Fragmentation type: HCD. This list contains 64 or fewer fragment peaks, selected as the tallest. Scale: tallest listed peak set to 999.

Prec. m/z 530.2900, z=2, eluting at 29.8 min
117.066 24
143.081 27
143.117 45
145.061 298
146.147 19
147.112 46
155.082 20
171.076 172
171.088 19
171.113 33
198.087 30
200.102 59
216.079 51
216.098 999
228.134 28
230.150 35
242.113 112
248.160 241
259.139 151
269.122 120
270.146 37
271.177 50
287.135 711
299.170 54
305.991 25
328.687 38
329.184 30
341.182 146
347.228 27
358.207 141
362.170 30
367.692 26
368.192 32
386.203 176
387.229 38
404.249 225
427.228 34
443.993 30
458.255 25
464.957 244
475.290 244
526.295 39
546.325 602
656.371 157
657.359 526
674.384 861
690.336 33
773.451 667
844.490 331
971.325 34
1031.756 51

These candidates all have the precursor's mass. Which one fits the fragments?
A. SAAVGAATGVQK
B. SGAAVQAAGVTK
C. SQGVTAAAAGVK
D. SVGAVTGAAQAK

Candidate B. b and y ions matched to peaks: 4 for A, 14 for B, 3 for C and 1 for D.

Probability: 90%
Explained peaks: 117.07 a2, 143.08 int AA, 143.12 int AV-28, 145.06 b2, 147.11 y1, 171.11 int AV, 198.09 b3-18, 200.10 int QA, 216.10 b3, 228.13 int VQ, 230.15 y2-18, 248.16 y2, 259.14 a4, 269.12 b4-18, 287.14 b4, 299.17 int AVQ, 328.69 y7-18^2, 329.18 y7-17^2, 347.23 y3, 358.21 a5, 368.19 b5-18, 386.20 b5, 387.23 y8^2, 404.25 y4, 475.29 y5, 546.33 y6, 656.37 y7-18, 657.36 y7-17, 674.38 y7, 773.45 y8, 844.49 y9